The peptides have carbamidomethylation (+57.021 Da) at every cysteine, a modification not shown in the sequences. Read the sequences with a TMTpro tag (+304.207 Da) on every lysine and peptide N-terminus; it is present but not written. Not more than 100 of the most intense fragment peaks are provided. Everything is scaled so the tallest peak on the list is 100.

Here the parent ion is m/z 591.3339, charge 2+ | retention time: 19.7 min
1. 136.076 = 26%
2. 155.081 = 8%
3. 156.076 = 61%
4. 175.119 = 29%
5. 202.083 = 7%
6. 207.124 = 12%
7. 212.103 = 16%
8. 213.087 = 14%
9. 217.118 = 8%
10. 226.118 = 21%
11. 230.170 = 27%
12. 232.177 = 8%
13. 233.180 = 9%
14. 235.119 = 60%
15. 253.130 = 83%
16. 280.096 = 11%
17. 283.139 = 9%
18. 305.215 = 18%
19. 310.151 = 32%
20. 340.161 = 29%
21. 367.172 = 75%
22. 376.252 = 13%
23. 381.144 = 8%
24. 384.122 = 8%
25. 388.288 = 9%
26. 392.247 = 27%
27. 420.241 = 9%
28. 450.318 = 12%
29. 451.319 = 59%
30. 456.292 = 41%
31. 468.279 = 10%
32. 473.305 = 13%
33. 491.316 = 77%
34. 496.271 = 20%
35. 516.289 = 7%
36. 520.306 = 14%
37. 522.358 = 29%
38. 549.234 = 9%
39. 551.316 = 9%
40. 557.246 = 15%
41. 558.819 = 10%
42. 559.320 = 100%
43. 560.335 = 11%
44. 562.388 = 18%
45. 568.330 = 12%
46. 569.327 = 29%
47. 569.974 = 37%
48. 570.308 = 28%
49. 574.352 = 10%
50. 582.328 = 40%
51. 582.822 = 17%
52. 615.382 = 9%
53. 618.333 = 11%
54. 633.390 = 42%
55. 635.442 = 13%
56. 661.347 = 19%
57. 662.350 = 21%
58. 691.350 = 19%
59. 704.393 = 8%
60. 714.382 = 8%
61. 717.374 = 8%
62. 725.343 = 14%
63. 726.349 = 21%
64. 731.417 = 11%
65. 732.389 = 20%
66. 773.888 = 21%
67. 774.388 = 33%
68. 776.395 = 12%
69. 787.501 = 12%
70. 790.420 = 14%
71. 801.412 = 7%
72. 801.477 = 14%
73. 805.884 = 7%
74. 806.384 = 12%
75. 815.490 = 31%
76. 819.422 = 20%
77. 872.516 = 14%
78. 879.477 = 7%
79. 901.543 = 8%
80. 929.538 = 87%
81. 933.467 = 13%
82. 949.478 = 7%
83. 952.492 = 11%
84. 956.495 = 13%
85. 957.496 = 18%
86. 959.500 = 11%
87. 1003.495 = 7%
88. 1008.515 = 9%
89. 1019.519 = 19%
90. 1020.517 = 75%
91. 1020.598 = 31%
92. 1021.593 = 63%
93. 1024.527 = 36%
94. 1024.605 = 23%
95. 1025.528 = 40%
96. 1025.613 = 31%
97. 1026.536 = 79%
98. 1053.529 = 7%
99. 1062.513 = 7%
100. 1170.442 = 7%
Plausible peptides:
1. SVVPQGGPH | 99%
Modifications: only the fixed ones; Precursor mass error: +0.6 ppm; Share of listed intensity explained: 33%; Cleavages seen: 6 of 8; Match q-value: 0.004; Organism: Mus musculus; Neutral mass: 1180.653 Da; Order taken from the database: V3-Q5
Peak labels: 156.08 is y1; 212.10 is GGP internal; 235.12 is y2-H2O; 253.13 is y2; 283.14 is PQG internal; 305.22 is cleaved tag; 310.15 is y3; 340.16 is PQGG internal; 367.17 is y4; 392.25 is b1; 473.31 is b2-H2O; 491.32 is b2; 562.39 is a3; 582.33 is precursor-H2O 2+; 582.82 is precursor-NH3 2+; 691.35 is y7; 787.50 is a5; 790.42 is y8; 815.49 is b5; 872.52 is b6; 901.54 is a7; 929.54 is b7

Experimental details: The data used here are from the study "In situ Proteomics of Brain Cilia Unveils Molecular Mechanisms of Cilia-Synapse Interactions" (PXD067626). The sample is from Mus musculus. Experimental condition: extract: streptavidin-enriched biotinylated proteins; fraction: fraction 4. The digesting enzyme was trypsin. Spectra were acquired by HCD fragmentation.